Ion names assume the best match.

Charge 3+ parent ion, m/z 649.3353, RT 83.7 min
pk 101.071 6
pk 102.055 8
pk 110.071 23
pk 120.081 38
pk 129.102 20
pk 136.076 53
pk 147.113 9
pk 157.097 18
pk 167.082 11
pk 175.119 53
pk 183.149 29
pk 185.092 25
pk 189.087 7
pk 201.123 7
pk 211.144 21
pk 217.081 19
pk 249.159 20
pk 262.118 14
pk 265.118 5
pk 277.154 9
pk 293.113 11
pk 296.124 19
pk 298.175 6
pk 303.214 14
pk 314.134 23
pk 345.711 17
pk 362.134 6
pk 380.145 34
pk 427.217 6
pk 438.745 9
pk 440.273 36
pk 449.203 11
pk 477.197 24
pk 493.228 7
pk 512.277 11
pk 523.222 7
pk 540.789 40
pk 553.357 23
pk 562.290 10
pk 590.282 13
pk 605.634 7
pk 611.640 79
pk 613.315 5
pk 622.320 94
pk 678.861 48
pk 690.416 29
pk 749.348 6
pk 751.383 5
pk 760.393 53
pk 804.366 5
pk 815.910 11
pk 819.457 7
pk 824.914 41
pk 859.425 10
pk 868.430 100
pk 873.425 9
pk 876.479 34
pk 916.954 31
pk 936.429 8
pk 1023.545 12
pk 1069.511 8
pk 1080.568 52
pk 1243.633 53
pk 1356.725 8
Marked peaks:
y1 175.119
y2 303.214
y3 440.273
y4 553.357
y5 690.416
y5++ 345.711
y6 819.457
y7 876.479
y7++ 438.745
y8 1023.545
y8++ 512.277
y9 1080.568
y9++ 540.789
y10 1243.633
y10++ 622.320
y11 1356.725
y11++ 678.861
y12++ 760.393
y13++ 824.914
y14++ 868.430
y15++ 916.954
y15+++ 611.640
b2 211.144
b3 298.175
b4 427.217
b5 590.282
y10-H2O++ 613.315
y12-H2O++ 751.383
y13-H2O++ 815.910
y14-H2O++ 859.425
a2 183.149
a5 562.290
internal PS-CO 157.097
internal PS-H2O 167.082
internal PS 185.092
internal SE-CO 189.087
internal SE 217.081
internal YI-CO 249.159
internal GFG 262.118
internal EY-CO 265.118
internal YI 277.154
internal EY 293.113
internal PSE-H2O 296.124
internal PSE 314.134
internal SEY-H2O 362.134
internal SEY 380.145
internal PSEY 477.197
internal SEYI 493.228
Imm-E 102.055
Imm-H 110.071
Imm-F 120.081
Imm-Y 136.076
Candidates, best first:
* LPSEYIYGFGEHIHKR (prob. 0.99)
Error: -0.3 ppm | Backbone bonds with an ion: 15 of 15 | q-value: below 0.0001 | Source protein: Sucrase-isomaltase, intestinal (Sis, F8VQM5) | Protein's organism: Mus musculus

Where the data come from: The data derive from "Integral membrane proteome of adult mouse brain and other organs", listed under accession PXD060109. Biological source: Mus musculus. Experimental condition: genotype: wild type; material: intestine; extract: integral membrane fraction (carbonate-extracted); time: adult. Proteolysis: trypsin.